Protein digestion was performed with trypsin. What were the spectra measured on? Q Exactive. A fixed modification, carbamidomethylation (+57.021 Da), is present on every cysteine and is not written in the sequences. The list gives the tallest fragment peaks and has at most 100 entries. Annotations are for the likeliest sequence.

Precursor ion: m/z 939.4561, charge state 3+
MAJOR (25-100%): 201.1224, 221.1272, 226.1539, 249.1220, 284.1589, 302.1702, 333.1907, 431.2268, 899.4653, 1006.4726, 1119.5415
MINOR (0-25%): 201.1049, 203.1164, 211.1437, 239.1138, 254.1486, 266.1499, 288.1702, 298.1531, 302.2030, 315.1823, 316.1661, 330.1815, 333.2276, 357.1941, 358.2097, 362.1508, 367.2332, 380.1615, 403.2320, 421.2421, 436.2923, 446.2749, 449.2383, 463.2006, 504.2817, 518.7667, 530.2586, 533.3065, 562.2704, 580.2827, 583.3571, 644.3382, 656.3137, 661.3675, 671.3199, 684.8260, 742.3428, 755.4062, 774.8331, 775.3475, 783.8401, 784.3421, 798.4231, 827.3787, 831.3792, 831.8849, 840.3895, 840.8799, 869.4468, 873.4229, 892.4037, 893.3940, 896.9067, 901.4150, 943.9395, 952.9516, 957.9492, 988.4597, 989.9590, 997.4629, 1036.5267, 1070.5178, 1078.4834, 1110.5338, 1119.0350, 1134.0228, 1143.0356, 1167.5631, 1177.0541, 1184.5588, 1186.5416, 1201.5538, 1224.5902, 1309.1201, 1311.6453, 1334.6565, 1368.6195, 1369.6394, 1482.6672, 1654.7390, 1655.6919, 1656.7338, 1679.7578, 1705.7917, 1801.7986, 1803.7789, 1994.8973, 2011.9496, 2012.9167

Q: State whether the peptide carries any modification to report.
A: Negative.

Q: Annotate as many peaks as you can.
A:
* 333.19 = y2
* 446.27 = y3
* 533.31 = y4
* 661.37 = y5
* 798.42 = y6
* 899.47 = y7
* 1036.53 = y8
* 518.77 = y8²⁺
* 1167.56 = y9
* 1224.59 = y10
* 656.31 = y11²⁺
* 684.83 = y12²⁺
* 1482.67 = y13
* 1654.74 = y15
* 1801.80 = y16
* 901.42 = y16²⁺
* 957.95 = y17²⁺
* 2011.95 = y18
* 1006.47 = y18²⁺
* 1070.52 = y19²⁺
* 1119.04 = y20²⁺
* 1184.56 = y21²⁺
* 201.12 = b2
* 302.17 = b3
* 449.24 = b4
* 580.28 = b5
* 1334.66 = b12
* 315.18 = y2-H2O
* 316.17 = y2-NH3
* 644.34 = y5-NH3
* 892.40 = y16-H2O²⁺
* 1994.90 = y18-NH3
* 997.46 = y18-H2O²⁺
* 1110.53 = y20-NH3²⁺
* 284.16 = b3-H2O
* 431.23 = b4-H2O
* 562.27 = b5-H2O
* 1134.02 = b21-NH3²⁺
* 1177.05 = b22-H2O²⁺
* 421.24 = a4
* 211.14 = internal PI
* 221.13 = internal TF-CO
* 226.15 = internal PK
* 239.11 = internal HT
* 249.12 = internal TF
* 357.19 = internal MPK
* 358.21 = internal PIF
* 362.15 = internal TFM-H2O
* 380.16 = internal TFM
* 436.29 = internal PKPI
* 530.26 = internal PIFGD
* 583.36 = internal PKPIF
* 1119.54 = y20²⁺ iso1

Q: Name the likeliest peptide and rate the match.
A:
  TVTFMPKPIFGDNGSGMHTHQSIWK	0.99

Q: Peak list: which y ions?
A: y2, y3, y4, y5, y6, y7, y8, y9, y10, y11, y12, y13, y15, y16, y17, y18, y19, y20 and y21.

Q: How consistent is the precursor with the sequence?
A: -3.9 ppm, based on a calculated m/z of 939.4598.

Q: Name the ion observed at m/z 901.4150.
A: The annotation at m/z 901.4150 is y16²⁺, which stands for the last 16 residues (FGDNGSGMHTHQSIWK), charge 2+.

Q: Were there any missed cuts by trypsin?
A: The peptide contains none.